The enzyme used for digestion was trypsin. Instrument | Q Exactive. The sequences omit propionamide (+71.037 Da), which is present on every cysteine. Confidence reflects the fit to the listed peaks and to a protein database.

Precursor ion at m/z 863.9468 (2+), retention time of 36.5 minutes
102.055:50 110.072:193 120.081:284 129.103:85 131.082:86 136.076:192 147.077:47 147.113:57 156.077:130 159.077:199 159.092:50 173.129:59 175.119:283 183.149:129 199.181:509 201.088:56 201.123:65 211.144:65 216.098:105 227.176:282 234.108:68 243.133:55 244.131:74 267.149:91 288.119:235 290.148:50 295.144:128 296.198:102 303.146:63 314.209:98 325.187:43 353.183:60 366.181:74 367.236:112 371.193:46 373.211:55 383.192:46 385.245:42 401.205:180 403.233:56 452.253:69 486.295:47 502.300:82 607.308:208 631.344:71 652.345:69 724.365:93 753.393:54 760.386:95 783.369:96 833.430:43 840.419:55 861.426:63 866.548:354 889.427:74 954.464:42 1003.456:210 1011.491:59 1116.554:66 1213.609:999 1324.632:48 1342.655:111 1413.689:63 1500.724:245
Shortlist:
  LISAEPINEEEVLDR	0.50
  LISAEPLNEEEVLDR	0.50
Precursor neutral mass: 1725.879 Da
Labelled peaks, assuming the first: imm(E) (102.06), internal SA-CO (131.08), internal SA (159.08), internal IS-CO (173.13), y(1) (175.12), internal PI-CO (183.15), a(2) (199.18), internal AE (201.09), internal IS (201.12), internal PI (211.14), b(2) (227.18), internal SAE (288.12), y(2) (290.15), b(3)-H2O (296.20), b(3) (314.21), internal PIN (325.19), b(4)-H2O (367.24), b(4) (385.25), internal ISAE (401.21), y(3) (403.23), y(4) (502.30), y(10)^2+ (607.31), y(5) (631.34), y(6) (760.39), y(7) (889.43), y(9) (1116.55), y(10) (1213.61), y(11)-H2O (1324.63), y(11) (1342.66), y(12) (1413.69), y(13) (1500.72)